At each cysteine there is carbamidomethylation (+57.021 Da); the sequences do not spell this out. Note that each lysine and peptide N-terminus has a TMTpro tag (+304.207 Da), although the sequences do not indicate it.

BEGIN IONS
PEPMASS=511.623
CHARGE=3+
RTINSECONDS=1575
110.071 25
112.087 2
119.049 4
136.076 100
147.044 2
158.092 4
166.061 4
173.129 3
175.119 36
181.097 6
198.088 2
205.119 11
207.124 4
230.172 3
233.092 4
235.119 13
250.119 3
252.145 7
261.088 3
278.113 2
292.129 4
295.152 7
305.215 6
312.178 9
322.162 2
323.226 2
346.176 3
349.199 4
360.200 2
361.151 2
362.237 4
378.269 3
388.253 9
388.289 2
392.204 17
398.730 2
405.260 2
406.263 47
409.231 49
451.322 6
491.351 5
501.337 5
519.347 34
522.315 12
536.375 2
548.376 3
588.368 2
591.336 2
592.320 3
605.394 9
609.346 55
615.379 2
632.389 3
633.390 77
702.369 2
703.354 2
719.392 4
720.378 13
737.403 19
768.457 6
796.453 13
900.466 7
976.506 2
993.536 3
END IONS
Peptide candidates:
* TLNYQSLPHR - confident
Molecular formula: C62[13C]7H110N18[15N]2O19
Calculated monoisotopic mass: 1531.8432 Da
Matched intensity: 87%
Backbone bonds with an ion: 9 of 9
Protein: Ubiquitin carboxyl-terminal hydrolase 54 (USP54, Q70EL1)
Residues: 1526-1535
Organism: Homo sapiens
Observed mass: 1531.847 Da
Assigned peaks: 110.071 Imm-H, 112.087 Imm-R-NH3, 136.076 Imm-Y, 158.092 y1-NH3, 175.119 y1, 205.119 y3^2+, 207.124 PH-CO internal, 235.119 PH internal, 250.119 NY-CO internal, 278.113 NY internal, 292.129 YQ internal, 295.152 y2-NH3, 305.215 tag ion, 312.178 y2, 360.200 y6-H2O^2+, 378.269 a1, 392.204 y3-NH3, 406.263 b1, 409.231 y3, 491.351 a2, 501.337 b2-H2O, 519.347 b2, 522.315 y4, 591.336 y5-H2O, 592.320 y5-NH3, 605.394 a3, 609.346 y5, 615.379 b3-H2O, 633.390 b3, 719.392 y6-H2O, 720.378 y6-NH3, 737.403 y6, 768.457 a4, 796.453 b4, 900.466 y7, 993.536 b6-H2O

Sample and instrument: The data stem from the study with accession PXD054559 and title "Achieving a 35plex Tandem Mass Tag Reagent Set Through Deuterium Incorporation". The specimen is from Homo sapiens. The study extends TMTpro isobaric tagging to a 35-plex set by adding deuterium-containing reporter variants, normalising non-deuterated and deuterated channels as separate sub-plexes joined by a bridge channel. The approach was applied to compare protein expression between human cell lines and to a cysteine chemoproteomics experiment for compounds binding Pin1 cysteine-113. Experimental condition: material: cells. Digested with trypsin. Fragmentation was done with HCD.